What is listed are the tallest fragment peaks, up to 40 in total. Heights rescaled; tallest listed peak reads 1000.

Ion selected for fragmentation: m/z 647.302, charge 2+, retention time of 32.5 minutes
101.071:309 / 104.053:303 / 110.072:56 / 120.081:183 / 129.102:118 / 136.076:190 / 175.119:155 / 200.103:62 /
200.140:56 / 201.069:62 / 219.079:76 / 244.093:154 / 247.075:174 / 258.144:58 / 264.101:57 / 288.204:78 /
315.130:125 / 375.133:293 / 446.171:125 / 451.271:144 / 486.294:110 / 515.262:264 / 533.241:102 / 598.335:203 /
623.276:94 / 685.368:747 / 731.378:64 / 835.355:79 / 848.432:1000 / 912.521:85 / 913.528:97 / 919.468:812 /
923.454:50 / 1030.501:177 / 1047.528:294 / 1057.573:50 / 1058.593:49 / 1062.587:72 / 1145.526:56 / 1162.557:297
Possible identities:
* MDQAYSFYLR (0.99)
Modifications: none
Calculated mass: 1292.5860 Da
Intensity explained: 83%
Backbone bonds with an ion: 9 of 9
Organism: Cellulophaga lytica
Stretches of unproven order: none
Matched peaks:
  101.071 immonium Q
  104.053 immonium M
  120.081 immonium F
  136.076 immonium Y
  175.119 y1
  200.103 internal QA
  219.079 a2
  244.093 internal DQ
  247.075 b2
  288.204 y2
  315.130 internal DQA
  375.133 b3
  446.171 b4
  451.271 y3
  515.262 y8-H2O^2+
  598.335 y4
  685.368 y5
  848.432 y6
  919.468 y7
  1030.501 y8-NH3
  1047.528 y8
  1145.526 y9-NH3
  1162.557 y9

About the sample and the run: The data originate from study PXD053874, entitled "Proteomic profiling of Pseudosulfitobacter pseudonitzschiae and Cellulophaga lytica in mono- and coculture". The study covers Cellulophaga lytica and Pseudosulfitobacter pseudonitzschiae. Sample details: material: cells from agar colonies; medium: RMAR agar (1.2% agar). Proteins were proteolysed with trypsin. Acquisition: HCD on Orbitrap Exploris 480.